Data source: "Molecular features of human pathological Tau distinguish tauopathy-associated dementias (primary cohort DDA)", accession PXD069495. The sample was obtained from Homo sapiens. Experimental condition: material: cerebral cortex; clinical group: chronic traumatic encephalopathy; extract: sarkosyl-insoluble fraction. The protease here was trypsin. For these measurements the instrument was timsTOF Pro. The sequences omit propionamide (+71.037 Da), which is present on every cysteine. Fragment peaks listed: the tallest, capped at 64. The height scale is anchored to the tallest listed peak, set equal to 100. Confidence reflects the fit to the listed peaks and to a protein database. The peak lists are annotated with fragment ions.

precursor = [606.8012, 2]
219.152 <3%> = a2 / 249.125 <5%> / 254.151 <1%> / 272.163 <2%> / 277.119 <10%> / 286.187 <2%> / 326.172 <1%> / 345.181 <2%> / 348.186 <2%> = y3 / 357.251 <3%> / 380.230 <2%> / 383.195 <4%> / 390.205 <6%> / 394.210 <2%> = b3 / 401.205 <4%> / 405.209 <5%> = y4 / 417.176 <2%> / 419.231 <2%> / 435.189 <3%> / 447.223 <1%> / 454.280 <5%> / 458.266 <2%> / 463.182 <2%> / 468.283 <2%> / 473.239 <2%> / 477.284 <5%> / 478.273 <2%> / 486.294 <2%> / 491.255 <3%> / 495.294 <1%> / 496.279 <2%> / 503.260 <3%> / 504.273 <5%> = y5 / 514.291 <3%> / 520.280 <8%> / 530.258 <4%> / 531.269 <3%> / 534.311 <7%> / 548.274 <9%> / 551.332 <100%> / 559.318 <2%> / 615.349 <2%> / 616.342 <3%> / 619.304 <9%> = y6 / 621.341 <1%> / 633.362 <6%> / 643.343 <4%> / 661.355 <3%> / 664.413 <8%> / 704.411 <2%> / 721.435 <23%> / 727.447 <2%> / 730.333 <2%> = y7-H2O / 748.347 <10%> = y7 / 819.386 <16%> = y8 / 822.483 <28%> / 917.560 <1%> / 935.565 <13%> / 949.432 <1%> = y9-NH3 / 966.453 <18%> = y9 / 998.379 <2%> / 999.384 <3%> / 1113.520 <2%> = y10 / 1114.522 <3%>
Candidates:
1. VFFAEDVGSNK: 99%
Modified residues: none; Molecular formula: C55H81N13O18; Precursor mass error: +4.6 ppm; Matched intensity: 19%; Backbone bonds with an ion: 8 of 10; Neutral mass: 1211.588 Da; Peptide ends: one end was not made by the enzyme; Order not shown by the fragments: S9-K11